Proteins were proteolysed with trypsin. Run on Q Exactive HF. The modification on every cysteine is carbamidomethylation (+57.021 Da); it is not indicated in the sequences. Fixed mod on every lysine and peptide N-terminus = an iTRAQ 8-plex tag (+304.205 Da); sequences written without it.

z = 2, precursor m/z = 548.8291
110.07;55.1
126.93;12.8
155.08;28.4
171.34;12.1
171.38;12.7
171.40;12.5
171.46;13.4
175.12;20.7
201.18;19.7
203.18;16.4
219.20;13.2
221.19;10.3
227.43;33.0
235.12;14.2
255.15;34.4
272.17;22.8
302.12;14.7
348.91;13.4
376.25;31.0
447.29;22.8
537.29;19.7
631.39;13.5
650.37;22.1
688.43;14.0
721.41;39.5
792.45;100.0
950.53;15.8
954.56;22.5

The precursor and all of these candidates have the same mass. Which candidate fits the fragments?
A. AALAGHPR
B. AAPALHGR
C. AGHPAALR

Select A (AALAGHPR).

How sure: 99%
Interpreted peaks: 110.07 H immonium; 175.12 y1; 235.12 int(HP); 255.15 y2-17; 272.17 y2; 447.29 b2; 537.29 y5; 650.37 y6; 688.43 b5; 721.41 y7